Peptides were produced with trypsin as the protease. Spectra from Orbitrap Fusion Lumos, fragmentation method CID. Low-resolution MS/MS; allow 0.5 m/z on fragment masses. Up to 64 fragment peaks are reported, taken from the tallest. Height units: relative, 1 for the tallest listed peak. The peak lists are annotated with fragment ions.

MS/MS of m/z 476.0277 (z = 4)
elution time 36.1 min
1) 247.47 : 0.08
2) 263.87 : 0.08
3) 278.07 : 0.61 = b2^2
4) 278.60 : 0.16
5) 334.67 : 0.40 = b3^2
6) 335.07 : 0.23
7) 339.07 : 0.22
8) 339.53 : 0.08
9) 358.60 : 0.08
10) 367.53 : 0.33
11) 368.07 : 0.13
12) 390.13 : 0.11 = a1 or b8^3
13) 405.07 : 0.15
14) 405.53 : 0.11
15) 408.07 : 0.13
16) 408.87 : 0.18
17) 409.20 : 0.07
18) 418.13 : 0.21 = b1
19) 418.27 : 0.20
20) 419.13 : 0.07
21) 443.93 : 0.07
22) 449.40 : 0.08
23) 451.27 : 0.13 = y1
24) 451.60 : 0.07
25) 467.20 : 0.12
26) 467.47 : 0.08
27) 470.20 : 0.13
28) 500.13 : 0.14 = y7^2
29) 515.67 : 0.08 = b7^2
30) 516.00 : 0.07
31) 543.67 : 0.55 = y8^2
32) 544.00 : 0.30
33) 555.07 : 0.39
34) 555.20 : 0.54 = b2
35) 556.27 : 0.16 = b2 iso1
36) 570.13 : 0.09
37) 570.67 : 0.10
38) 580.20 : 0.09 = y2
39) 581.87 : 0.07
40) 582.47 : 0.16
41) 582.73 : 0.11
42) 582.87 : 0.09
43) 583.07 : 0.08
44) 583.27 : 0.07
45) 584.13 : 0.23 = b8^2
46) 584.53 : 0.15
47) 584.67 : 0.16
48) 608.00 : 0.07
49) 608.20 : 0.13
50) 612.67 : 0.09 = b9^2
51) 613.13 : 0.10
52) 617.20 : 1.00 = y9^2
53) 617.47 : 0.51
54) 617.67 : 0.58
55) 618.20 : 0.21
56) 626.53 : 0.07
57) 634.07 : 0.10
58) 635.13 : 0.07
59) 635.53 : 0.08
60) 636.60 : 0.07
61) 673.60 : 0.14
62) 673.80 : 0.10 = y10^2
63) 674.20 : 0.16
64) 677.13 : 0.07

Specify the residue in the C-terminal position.
It is lysine (K).

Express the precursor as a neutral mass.
Applying (m/z − 1.00728) × 4 yields 1900.082 Da.

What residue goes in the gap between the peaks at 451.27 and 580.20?
The match is glutamate (E): gap 128.93, residue mass 129.04.

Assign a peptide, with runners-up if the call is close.
[+304.2071]-LHIFSGAHGPEK[+304.2071] (firm, 99%)

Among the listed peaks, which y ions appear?
y1, y2, y7, y8, y9 and y10.

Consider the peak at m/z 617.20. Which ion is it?
m/z 617.20 is assigned as y9^2, that is, the last 9 residues (FSGAHGPEK), charge 2+.